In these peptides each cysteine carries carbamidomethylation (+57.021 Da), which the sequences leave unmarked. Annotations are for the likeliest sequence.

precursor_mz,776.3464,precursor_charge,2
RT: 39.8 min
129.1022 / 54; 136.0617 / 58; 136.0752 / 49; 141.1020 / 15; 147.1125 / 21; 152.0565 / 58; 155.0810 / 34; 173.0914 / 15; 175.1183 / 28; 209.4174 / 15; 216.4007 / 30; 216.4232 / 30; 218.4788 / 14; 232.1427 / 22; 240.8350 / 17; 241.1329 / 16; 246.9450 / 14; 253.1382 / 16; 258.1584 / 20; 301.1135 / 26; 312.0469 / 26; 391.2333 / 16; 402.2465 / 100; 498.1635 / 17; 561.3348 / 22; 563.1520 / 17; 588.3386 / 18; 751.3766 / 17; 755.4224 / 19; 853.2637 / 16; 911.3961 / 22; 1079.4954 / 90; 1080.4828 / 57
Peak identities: {"y1": 175.12, "y2": 232.14, "y4": 402.25, "y7": 751.38, "y8": 911.40, "y10": 1079.50, "b2": 173.09, "b2-H2O": 155.08, "internal-QGD": 301.11}
Proposed peptide: ATQGDPACSFDGIGR
Chance of being right: 99%
PTMs: only the fixed ones
Formula: C63H98N20O24S
Calculated monoisotopic mass: 1550.6784 Da
Mass error: -0.1 ppm
Residues the ladder does not order: A1-T2, Q3-D5, P6-A7, S9-D11, G12-I13

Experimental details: Protease: trypsin. Acquisition was done on Q Exactive HF.